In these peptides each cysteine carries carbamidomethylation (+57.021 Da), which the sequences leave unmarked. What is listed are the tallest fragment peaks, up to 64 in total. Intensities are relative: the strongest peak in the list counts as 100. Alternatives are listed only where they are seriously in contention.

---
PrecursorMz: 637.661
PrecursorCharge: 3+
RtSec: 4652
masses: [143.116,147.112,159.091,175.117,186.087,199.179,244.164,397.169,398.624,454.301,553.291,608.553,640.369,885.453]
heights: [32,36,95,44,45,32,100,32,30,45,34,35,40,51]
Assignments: 147.11 is y1, 244.16 is y2, 454.30 is y4, 885.45 is y8, 186.09 is b2, 640.37 is b6, 397.17 is b4-NH3, 159.09 is imm(W)
Candidates, best first:
- ANEVILAWEMNGEPLPK 0.90
Modifications: none | Molecular formula: C86H135N21O26S | Theoretical neutral mass: 1909.9608 Da | Explained intensity: 68% | Bond coverage: 6 of 16 | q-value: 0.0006 | From protein: Oxidoreductase molybdopterin-binding domain-containing protein (ASPBRDRAFT_173972, A0A1L9UNY7) | Organism: Aspergillus brasiliensis | Order not shown by the fragments: A1-N2, E3-L6, A7-E9, M10-E13, P14-L15

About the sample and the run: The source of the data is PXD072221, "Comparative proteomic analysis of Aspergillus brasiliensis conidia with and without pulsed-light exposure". The analysed material came from Aspergillus brasiliensis CBS 101740. Conditions of this sample: strain: CBS 101740; material: conidia; treatment: untreated control; dose: 0 J/cm2. The protease used was trypsin. Spectra were acquired on Q Exactive HF.